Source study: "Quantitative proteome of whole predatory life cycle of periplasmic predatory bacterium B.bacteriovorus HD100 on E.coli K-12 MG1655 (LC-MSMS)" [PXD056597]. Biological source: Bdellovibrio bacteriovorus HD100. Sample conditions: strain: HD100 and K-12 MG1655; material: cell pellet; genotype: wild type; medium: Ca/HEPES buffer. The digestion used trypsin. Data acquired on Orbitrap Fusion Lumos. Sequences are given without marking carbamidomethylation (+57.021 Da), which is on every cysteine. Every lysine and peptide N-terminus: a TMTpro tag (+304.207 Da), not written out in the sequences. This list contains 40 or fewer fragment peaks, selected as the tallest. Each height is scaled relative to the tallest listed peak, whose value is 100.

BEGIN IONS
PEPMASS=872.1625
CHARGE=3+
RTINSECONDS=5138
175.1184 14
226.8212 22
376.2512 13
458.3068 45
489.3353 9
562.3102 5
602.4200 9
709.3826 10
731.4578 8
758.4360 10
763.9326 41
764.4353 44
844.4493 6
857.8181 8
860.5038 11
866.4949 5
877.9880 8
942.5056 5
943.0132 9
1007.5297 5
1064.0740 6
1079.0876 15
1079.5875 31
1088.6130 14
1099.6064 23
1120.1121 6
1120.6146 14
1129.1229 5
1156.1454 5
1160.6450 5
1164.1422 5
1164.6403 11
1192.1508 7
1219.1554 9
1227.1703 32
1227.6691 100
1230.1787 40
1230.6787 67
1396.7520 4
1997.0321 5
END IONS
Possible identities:
  ALLEELDLTGRPLTSQDVAIR 0.99
Modifications: only the fixed ones
Chemical formula: C108[13C]7H197N29[15N]2O37
Precursor mass error: -0.2 ppm
Matched intensity: 53%
Bond coverage: 10 of 20
Protein's organism: Bdellovibrio bacteriovorus
Measured neutral mass: 2613.466 Da
Fragment annotation: 175.1184 [y1] | 458.3068 [y4] | 1099.6064 [y10] | 763.9326 [y14²⁺] | 877.9880 [y16²⁺] | 942.5056 [y17²⁺] | 709.3826 [y19³⁺] | 1120.1121 [y20²⁺] | 376.2512 [b1] | 489.3353 [b2] | 602.4200 [b3] | 731.4578 [b4] | 860.5038 [b5] | 1088.6130 [b7] | 758.4360 [b11²⁺] | 1079.0876 [b17²⁺] | 1164.1422 [b19²⁺] | 1396.7520 [y13-NH3] | 866.4949 [precursor-NH3³⁺] | 764.4353 [y14²⁺ isotope] | 943.0132 [y17²⁺ isotope] | 1079.5875 [b17²⁺ isotope] | 1120.6146 [y20²⁺ isotope] | 1164.6403 [b19²⁺ isotope]